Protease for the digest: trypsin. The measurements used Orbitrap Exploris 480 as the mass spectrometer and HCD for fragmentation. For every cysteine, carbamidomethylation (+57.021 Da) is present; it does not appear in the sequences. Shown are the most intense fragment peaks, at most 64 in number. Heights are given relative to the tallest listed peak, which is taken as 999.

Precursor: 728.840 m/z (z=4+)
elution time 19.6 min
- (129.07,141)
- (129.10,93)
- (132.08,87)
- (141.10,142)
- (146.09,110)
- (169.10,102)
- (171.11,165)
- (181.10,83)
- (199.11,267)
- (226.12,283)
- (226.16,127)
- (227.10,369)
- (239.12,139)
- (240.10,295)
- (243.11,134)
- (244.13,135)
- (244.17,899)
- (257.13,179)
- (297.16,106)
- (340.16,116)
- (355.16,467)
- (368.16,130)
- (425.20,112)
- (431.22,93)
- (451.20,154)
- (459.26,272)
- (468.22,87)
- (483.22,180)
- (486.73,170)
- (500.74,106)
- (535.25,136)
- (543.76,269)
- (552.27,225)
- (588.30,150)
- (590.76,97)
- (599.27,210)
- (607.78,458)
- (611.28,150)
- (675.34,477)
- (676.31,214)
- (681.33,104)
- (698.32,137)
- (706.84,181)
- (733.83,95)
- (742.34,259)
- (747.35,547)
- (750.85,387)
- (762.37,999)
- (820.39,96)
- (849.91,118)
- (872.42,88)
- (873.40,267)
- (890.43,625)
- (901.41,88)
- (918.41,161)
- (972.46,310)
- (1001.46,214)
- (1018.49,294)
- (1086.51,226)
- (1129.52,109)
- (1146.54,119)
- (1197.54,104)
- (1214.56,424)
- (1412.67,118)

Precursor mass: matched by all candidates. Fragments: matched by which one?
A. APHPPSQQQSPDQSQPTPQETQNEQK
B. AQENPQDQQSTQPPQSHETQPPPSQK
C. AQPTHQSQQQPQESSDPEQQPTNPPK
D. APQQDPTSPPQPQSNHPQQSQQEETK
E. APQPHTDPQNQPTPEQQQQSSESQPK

E (APQPHTDPQNQPTPEQQQQSSESQPK).

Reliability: 99%
Matched peaks: 762.37 y7, 244.17 y2, 890.43 y8, 747.35 b7, 675.34 y6, 355.16 int PEQ, 607.78 b11++, 1214.56 b11, 750.85 y13++, 227.10 int PE, 972.46 b9, 1018.49 y9, 226.12 int PQ, 459.26 y4, 543.76 b10++, 199.11 int PT, 873.40 y8-NH3, 742.34 y13-NH3++, 1086.51 b10, 676.31 int PQPHTD, 1001.46 y9-NH3, 599.27 b11-NH3++, 706.84 b13++, 483.22 int PEQQ, 257.13 int QQ, 486.73 b9++, 171.11 int PT-CO, 451.20 int PHTD, 611.28 int PEQQQ, 588.30 y5, 141.10 a2, 239.12 int HT, 698.32 b13-NH3++, 535.25 b10-NH3++, 243.11 int QN, 226.16 y2-H2O, 1146.54 y10, 849.91 y15++, 1412.67 b13, 340.16 int PQN, 425.20 int PTPE, 1129.52 y10-NH3, 297.16 b3, 500.74 y9-H2O++, 1197.54 b11-NH3, 681.33 int PTPEQQ, 169.10 b2, 129.10 y1-H2O, 872.42 y8-H2O, 468.22 int PQNQ, 181.10 int PT-H2O